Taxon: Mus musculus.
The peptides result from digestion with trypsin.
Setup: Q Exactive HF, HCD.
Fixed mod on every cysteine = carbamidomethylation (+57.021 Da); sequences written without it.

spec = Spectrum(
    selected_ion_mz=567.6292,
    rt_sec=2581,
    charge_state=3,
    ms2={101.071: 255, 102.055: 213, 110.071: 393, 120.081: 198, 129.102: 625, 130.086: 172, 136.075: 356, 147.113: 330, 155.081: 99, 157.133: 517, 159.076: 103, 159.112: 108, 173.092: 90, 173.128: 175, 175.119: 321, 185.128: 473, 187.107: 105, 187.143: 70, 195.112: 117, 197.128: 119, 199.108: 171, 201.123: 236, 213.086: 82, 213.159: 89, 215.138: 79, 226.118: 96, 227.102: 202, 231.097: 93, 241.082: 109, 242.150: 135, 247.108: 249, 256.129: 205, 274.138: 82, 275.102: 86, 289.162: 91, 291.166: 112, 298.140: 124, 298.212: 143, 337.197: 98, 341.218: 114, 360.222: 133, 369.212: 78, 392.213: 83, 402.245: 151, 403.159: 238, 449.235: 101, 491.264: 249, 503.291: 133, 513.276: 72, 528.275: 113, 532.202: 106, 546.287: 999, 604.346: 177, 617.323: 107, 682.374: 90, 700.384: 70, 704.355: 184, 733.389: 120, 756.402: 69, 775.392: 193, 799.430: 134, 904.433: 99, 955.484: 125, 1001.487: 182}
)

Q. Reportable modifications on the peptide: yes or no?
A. Modifications to report: none.

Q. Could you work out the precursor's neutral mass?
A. Take the m/z, subtract 1.00728, multiply what remains by 3, and you get 1699.866 Da.

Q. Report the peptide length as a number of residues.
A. Number of residues: 18.

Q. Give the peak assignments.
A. 147.11 = y1 +K, 291.17 = y3 +SG, 392.21 = y4 +T, 449.24 = y5 +G, 546.29 = y6 +P, 617.32 = y7 +A, 704.36 = y8 +S, 775.39 = y9 +A, 904.43 = y10 +E, 1001.49 = y11 +P, 185.13 = b2 +AL, 298.21 = b3 +L, 700.38 = b7, 129.10 = y1-H2O, 130.09 = y1-NH3, 187.11 = y2-NH3, 274.14 = y3-NH3, 528.28 = y6-H2O, 682.37 = b7-H2O, 157.13 = a2, 226.12 = int APG, 256.13 = int SAP, 298.14 = int PEA, 102.06 = imm E

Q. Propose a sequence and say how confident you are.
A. ALLATETPEASAPGTSGK
Chance of being right: 99%

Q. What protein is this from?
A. Ribosomal L1 domain-containing protein 1 (Rsl1d1, Q8BVY0), residues 393 to 410.

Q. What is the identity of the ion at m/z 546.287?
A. What appears at m/z 546.287 is y6, namely the last 6 residues (PGTSGK), charge 1+.